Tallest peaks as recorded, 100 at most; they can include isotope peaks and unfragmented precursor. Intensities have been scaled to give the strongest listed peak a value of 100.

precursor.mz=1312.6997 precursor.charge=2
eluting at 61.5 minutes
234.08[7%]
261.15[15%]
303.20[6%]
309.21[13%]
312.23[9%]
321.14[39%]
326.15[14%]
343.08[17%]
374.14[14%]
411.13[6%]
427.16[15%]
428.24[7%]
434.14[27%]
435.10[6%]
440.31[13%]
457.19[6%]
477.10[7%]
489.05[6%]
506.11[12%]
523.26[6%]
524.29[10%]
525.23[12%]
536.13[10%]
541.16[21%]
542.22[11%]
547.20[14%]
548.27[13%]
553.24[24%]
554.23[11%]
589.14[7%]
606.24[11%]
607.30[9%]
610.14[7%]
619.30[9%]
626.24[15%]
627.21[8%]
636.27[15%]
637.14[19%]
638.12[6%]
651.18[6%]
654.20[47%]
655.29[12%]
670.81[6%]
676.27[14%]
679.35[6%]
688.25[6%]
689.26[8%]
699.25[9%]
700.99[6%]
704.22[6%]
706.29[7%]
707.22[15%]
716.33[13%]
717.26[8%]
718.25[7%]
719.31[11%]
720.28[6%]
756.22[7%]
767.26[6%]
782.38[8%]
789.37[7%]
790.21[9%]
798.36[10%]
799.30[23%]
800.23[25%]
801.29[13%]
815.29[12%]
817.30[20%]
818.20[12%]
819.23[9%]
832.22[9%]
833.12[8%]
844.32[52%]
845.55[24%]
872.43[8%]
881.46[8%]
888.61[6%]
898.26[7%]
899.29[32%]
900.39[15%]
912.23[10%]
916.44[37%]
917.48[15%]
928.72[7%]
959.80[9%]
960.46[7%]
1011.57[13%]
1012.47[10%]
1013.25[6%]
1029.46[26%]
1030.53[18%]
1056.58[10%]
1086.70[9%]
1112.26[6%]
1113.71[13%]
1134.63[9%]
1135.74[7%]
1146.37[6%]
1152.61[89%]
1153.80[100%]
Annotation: 234.08 y2+, 312.23 b3+, 321.14 y3+, 427.16 b4+, 434.14 y4+, 435.10 y4+ 13C, 523.26 b5-H2O+, 541.16 b5+, 547.20 y5+, 626.24 a6+, 636.27 b6-H2O+, 637.14 b6-NH3+, 638.12 b6-NH3+ 13C, 654.20 b6+, 655.29 b6+ 13C, 676.27 y6+, 789.37 a7+, 798.36 y16++, 799.30 b7-H2O+, 800.23 b7-NH3+, 801.29 b7-NH3+ 13C, 817.30 b7+, 818.20 b7+ 13C, 844.32 y8+, 899.29 b8-NH3+, 900.39 b8-NH3+ 13C, 916.44 b8+, 917.48 b8+ 13C, 1029.46 b9+, 1030.53 b9+ 13C, 1152.61 y11+
Possible identities:
1) TPIDNLYVLTSGPTPPNPAELLSSK, probability 0.99
Modified residues: none; Formula: C118H190N28O39; Mass error: +3.9 ppm; Intensity explained: 47%; Bond coverage: 14 of 24; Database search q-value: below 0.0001; Observed mass: 2623.385 Da

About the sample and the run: The sample was prepared from Bacillus subtilis subsp. subtilis NCIB 3610 = ATCC 6051 = DSM 10. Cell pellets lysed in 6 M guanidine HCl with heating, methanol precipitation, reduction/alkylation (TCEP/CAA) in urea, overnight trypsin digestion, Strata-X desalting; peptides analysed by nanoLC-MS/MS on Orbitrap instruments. Sample conditions: strain: NCIB 3610; material: pellicle biofilm cells; time: 28 h. Proteins were proteolysed with trypsin. The method of fragmentation was HCD. Fragment m/z values are accurate only to about 0.5.